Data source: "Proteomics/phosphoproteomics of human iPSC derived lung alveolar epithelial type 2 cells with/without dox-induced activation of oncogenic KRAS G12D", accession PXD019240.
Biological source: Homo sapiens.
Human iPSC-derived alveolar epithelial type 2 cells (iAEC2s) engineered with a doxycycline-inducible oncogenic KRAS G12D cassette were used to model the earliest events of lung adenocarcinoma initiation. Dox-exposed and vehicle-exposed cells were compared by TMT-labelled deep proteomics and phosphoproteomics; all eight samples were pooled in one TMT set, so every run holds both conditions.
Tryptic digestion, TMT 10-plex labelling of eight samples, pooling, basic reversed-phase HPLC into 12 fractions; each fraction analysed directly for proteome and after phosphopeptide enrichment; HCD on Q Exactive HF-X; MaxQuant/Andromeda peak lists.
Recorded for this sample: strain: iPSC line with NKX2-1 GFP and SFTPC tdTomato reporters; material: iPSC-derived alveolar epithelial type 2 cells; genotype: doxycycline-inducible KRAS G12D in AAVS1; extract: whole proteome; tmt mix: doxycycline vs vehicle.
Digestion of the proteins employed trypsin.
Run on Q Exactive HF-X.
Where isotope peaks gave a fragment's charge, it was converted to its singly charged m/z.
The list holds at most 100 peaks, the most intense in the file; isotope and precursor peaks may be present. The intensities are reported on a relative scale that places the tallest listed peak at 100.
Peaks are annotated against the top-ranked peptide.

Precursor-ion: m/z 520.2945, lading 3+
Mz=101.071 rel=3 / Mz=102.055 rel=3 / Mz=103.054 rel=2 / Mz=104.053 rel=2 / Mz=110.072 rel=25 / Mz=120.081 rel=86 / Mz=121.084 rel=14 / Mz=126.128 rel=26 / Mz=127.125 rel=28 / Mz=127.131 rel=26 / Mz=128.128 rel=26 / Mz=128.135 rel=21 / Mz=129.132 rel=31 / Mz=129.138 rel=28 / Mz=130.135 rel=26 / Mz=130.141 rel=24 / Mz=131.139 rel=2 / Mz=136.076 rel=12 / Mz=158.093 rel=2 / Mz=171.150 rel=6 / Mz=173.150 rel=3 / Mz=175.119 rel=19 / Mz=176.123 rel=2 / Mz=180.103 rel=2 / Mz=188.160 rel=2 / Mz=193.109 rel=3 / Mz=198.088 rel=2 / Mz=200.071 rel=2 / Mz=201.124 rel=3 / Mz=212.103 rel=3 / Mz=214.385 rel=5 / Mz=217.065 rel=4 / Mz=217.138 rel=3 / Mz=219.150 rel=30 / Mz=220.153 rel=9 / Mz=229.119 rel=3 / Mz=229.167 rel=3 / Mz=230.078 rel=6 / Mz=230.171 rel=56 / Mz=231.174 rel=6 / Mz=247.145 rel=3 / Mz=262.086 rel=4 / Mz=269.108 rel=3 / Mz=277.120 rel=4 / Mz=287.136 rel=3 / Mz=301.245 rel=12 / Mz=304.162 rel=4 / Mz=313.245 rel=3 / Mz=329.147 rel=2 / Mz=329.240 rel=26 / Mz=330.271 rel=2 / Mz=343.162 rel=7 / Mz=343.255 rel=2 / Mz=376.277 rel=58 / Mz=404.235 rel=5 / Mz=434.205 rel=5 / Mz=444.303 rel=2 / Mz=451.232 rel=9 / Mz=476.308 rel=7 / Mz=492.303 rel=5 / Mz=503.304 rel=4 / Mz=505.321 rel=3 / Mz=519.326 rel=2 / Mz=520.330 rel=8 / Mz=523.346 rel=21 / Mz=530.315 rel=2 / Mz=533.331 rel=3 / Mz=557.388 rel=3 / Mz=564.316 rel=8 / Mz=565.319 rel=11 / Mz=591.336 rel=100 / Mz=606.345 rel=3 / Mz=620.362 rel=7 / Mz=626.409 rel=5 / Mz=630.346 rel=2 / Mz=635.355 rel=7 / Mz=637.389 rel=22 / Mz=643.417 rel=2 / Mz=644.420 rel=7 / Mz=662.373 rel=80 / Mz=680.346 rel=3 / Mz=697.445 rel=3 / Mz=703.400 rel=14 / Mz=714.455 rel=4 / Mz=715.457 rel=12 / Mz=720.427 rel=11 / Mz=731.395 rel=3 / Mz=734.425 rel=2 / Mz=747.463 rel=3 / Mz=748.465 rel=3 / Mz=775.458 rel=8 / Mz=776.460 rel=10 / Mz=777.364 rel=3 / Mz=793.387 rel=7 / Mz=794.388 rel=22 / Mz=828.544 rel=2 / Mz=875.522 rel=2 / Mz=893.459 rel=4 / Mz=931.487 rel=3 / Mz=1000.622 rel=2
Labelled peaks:
- 376.277: y1
- 523.346: y2
- 637.389: y3
- 329.240: b1
- 476.308: b2
- 591.336: b3
- 662.373: b4
- 775.458: b5
- 620.362: y3-NH3
- 720.427: y4-CH4SO
- 301.245: a1
- 747.463: a5
- 262.086: int M[+15.9949]N
- 104.053: immonium M
- 120.081: immonium F
- 230.171: cleaved tag
- 126.128: reporter ion
- 127.125: reporter ion
- 127.131: reporter ion
- 128.128: reporter ion
- 128.135: reporter ion
- 129.132: reporter ion
- 129.138: reporter ion
- 130.135: reporter ion
- 130.141: reporter ion
- 131.139: reporter ion
- 121.084: immonium F iso1
- 231.174: cleaved tag iso1
Hits:
  [+229.1629]-VFDAIM[+15.9949]NFK[+229.1629] - 0.99
Molecular formula: C67[13C]8H117N13[15N]2O18S; Calculated mass: 1557.8631 Da; Source protein: Elongation factor 2 (EEF2, P13639); Location: 300-308; Protein's organism: Homo sapiens; Neutral mass: 1557.862 Da